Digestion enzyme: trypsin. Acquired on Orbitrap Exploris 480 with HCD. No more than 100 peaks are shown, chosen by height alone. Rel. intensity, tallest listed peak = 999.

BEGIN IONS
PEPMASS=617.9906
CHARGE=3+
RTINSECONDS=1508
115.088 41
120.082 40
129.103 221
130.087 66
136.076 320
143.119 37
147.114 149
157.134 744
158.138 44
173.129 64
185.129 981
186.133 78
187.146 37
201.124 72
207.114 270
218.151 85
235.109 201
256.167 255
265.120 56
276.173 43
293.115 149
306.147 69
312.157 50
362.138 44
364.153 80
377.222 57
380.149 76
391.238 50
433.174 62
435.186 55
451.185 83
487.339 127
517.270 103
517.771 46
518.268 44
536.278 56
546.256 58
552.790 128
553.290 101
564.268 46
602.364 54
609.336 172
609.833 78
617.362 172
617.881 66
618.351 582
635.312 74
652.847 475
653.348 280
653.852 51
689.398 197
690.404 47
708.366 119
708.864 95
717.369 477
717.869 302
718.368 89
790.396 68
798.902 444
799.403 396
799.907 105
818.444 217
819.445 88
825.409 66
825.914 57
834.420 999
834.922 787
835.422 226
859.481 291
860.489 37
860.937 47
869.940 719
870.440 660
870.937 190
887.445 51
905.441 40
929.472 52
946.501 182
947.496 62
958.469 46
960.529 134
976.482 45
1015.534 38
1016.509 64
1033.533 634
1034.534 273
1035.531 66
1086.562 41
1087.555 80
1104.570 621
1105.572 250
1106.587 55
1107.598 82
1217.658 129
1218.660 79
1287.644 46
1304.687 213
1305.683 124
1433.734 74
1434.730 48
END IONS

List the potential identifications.
- IAAYESLASQESDRLAK, very strong, 99%

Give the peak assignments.
y1-H2O 129.103
y1-NH3 130.087
imm Y 136.076
y1 147.114
a2 157.134
a2 isotope 158.138
b2 185.129
b2 isotope 186.133
y2-NH3 201.124
internal-AY-CO 207.114
y2 218.151
internal-AY 235.109
b3 256.167
internal-YE-CO 265.120
internal-YE 293.115
internal-AAY 306.147
internal-YES-H2O 362.138
internal-AYE 364.153
internal-YES 380.149
internal-AAYE 435.186
internal-AYES 451.185
y4 487.339
y9++ 517.270
y9++ isotope 517.771
y9++ 2nd isotope 518.268
y10++ 552.790
y10++ isotope 553.290
y5 602.364
y11++ 609.336
y11++ isotope 609.833
b6 635.312
y12++ 652.847
y12++ isotope 653.348
y12++ 2nd isotope 653.852
y6 689.398
y6 isotope 690.404
y13-H2O++ 708.366
y13-H2O++ isotope 708.864
y13++ 717.369
y13++ isotope 717.869
y13++ 2nd isotope 718.368
y14++ 798.902
y14++ isotope 799.403
y14++ 2nd isotope 799.907
y7 818.444
y7 isotope 819.445
y15-H2O++ 825.409
y15-H2O++ isotope 825.914
y15++ 834.420
y15++ isotope 834.922
y15++ 2nd isotope 835.422
y16-H2O++ 860.937
y16++ 869.940
y16++ isotope 870.440
y16++ 2nd isotope 870.937
y8-NH3 929.472
y8 946.501
b10-H2O 1016.509
y9 1033.533
y9 isotope 1034.534
y9 2nd isotope 1035.531
y10-H2O 1086.562
y10 1104.570
y10 isotope 1105.572
y11 1217.658
y11 isotope 1218.660
y12 1304.687
y12 isotope 1305.683
y13 1433.734
y13 isotope 1434.730
Likely co-fragmented peptide: KFTPAAANIFR, 2+, precursor 618.36. Ions: b2 276.173, b3 377.222, y8 859.481, y9 960.529, y10 1107.598